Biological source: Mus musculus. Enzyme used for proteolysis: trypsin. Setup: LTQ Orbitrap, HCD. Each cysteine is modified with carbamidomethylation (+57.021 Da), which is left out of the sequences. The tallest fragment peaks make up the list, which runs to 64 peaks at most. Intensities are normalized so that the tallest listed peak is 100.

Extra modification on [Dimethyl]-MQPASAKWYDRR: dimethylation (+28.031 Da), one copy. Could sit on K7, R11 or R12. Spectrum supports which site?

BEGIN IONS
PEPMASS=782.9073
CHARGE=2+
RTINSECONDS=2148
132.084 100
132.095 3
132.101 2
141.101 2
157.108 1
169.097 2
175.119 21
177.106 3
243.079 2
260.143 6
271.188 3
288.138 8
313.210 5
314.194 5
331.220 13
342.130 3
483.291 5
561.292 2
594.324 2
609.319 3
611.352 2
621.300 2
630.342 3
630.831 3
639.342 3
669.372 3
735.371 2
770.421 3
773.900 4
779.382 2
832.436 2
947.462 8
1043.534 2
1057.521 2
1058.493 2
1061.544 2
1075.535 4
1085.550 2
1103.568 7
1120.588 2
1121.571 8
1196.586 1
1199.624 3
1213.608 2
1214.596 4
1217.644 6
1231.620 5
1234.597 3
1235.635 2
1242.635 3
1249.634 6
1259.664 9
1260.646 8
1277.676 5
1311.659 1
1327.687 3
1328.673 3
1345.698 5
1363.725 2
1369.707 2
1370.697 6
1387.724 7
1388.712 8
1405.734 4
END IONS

The modified residue is K7: [Dimethyl]-MQPASAK[Dimethyl]WYDRR. y2 at 331.220, b7 at 770.421 and b10 at 1234.597 can be matched with the modification on K7, but not with it on R11. For y1 at 175.119, y2 at 331.220 and b7 at 770.421, K7 gives a match and placement on R12 gives none.

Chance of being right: 90%
Fragment ions: {"a1": 132.084, "internal-PA-CO": 141.101, "y1-H2O": 157.108, "internal-PA": 169.097, "y1": 175.119, "a2": 260.143, "b2": 288.138, "y2-H2O": 313.210, "y2-NH3": 314.194, "y2": 331.220, "internal-PASAK[Dimethyl]": 483.291, "internal-K[Dimethyl]WYD": 621.300, "y10-H2O^2+": 630.342, "y10-NH3^2+": 630.831, "y10^2+": 639.342, "internal-PASAK[Dimethyl]W": 669.372, "b7": 770.421, "p-H2O^2+": 773.900, "b10": 1234.597, "y10-H2O": 1259.664, "y10-NH3": 1260.646, "y10": 1277.676, "y11-H2O": 1387.724, "y11-NH3": 1388.712, "y11": 1405.734}